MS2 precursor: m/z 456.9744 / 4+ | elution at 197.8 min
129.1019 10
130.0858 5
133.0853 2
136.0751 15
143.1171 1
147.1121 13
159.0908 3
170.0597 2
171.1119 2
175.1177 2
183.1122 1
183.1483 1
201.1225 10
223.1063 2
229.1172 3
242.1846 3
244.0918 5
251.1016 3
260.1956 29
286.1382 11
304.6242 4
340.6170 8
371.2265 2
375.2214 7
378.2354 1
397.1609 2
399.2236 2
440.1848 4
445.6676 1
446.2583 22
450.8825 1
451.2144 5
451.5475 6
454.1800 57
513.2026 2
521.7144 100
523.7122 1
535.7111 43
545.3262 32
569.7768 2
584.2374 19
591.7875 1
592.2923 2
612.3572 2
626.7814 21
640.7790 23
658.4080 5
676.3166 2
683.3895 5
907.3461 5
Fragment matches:
147.1121 → y1 +K
260.1956 → y2 +L
375.2214 → y3 +D
446.2583 → y4 +A
545.3262 → y5 +V
658.4080 → y6 +L
378.2354 → y7 2+ +P
907.3461 → b9
129.1019 → y1-H2O
130.0858 → y1-NH3
242.1846 → y2-H2O
286.1382 → internal VAD
399.2236 → internal LVAD
136.0751 → Y immonium
Interpretation: NQGGLGDINYPLVADLK + a calcium ion in place of two protons (+37.947 Da) (site open)
Confidence in the match: good
Also possible: none found

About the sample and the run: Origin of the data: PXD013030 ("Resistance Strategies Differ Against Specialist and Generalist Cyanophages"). The sample: organism: Synechococcus; treatment: cyanophage infection. Proteolysis: trypsin. How were the spectra acquired? On Q Exactive, using HCD.